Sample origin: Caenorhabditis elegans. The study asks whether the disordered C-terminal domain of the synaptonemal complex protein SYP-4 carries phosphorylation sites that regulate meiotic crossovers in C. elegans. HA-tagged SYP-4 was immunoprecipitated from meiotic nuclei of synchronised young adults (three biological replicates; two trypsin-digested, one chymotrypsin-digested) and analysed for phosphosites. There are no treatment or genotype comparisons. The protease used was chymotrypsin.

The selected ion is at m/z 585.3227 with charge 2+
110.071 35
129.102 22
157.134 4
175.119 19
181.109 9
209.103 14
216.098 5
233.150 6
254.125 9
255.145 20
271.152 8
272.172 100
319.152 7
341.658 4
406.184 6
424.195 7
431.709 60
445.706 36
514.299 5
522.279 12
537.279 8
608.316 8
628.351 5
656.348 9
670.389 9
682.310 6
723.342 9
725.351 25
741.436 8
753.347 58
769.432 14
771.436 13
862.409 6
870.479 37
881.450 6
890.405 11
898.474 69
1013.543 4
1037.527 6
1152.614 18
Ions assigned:
y1 +R: 175.119
y2 +P: 272.172
y4 +IE: 514.299
y6 +GV: 670.389
y7 +T: 771.436
b2 +NR: 271.152
b6: 656.348
b7 +I: 769.432
b8 +E: 898.474
y2-NH3: 255.145
b2-NH3: 254.125
b8-NH3: 881.450
a6: 628.351
a7: 741.436
a8: 870.479
Assignment: NRQTGVIEPR 99%
Calculated mass: 1168.6313 Da
Error: -0.4 ppm
Share of listed intensity explained: 46%
Cleavages seen: 7 of 9
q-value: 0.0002
Species: Caenorhabditis elegans
Measured neutral mass: 1168.631 Da
Residues whose order the peaks leave open: N1-R2, G5-V6